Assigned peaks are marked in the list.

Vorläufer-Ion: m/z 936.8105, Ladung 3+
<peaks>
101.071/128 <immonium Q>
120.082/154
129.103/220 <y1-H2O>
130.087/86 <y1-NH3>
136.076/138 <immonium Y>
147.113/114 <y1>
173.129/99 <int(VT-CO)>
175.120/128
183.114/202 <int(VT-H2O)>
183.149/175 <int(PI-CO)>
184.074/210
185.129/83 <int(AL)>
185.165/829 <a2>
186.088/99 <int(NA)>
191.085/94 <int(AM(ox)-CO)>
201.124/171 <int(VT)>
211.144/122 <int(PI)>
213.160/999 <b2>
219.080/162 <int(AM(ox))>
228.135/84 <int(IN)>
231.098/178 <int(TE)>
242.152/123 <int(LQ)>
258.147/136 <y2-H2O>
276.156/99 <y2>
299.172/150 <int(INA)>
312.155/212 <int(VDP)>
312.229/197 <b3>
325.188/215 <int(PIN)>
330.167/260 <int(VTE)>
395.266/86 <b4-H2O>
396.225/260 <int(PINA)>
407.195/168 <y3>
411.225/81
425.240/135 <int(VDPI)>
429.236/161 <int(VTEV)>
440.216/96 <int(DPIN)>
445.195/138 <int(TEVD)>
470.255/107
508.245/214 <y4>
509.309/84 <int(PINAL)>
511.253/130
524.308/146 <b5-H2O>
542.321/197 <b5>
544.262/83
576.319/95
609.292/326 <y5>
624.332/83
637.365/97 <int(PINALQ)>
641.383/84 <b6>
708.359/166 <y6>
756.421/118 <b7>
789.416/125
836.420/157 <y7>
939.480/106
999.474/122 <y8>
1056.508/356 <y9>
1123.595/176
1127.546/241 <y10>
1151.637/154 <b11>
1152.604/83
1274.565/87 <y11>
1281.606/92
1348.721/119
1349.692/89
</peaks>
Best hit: VIVTEVDPINALQAAM(ox)AGYQVTTMEK, 0.99
Modified residues: oxidation on M16 | Calculated mass: 2807.4085 Da | Precursor mass error: +0.4 ppm | Share of listed intensity explained: 83% | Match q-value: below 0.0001 | Species: Neurospora crassa

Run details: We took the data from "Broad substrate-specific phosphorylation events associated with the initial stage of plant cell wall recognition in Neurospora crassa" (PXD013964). The biological material was derived from Neurospora crassa. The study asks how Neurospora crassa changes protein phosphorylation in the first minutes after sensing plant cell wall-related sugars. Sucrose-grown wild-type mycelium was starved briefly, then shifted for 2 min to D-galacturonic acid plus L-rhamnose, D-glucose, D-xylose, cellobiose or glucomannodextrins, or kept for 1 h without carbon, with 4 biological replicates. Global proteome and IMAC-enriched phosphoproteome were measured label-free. Experimental condition: strain: FGSC 2489; genotype: wild type; medium: Vogel's salts, pre-grown on 2% sucrose; treatment: D-xylose; dose: 2 mM; time: 2 minute. Proteins were cut into peptides with trypsin. The instrument was Q Exactive.